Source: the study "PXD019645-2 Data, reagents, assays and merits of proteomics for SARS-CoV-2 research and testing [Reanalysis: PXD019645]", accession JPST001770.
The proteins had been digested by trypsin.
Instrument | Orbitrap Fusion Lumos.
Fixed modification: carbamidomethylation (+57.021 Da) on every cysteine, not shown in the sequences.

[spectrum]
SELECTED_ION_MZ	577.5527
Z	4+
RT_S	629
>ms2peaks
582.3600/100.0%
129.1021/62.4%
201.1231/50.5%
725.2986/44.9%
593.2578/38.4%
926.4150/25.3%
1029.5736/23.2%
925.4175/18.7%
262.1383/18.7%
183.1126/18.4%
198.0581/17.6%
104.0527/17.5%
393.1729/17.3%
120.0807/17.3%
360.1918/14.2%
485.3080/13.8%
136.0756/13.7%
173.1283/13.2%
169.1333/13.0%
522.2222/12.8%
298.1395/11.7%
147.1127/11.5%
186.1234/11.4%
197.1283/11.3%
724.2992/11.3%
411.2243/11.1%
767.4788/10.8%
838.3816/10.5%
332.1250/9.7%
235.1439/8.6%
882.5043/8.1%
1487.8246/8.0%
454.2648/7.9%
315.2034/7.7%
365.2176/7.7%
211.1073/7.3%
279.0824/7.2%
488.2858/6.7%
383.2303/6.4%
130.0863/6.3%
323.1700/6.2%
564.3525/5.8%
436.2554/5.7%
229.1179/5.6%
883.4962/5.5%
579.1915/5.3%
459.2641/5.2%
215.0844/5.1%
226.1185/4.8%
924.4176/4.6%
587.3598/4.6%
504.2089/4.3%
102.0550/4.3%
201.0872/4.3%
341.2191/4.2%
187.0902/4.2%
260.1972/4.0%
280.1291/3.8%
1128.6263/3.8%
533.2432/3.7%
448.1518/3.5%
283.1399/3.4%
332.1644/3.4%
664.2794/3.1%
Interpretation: MM[+15.9949]ENGIKPVYVFDGKPPQLK (prob. 55%) or M[+15.9949]MENGIKPVYVFDGKPPQLK (prob. 40%)
The site of the modification is ambiguous.
Neutral mass: 2306.182 Da
Annotated peaks under the best match: 147.1127 y1, 260.1972 y2, 485.3080 y4, 582.3600 y5, 767.4788 y7, 882.5043 y8, 1029.5736 y9, 1487.8246 y13, 279.0824 b2, 579.1915 b5, 129.1021 y1-H2O, 130.0863 y1-NH3, 215.0844 b2-CH4SO, 323.1700 internal PPQ, 360.1918 internal PVY, 436.2554 internal PPQL, 448.1518 internal M[+15.9949]ENG, 488.2858 internal KPVY, 102.0550 Imm-E, 104.0527 Imm-M, 120.0807 Imm-F, 136.0756 Imm-Y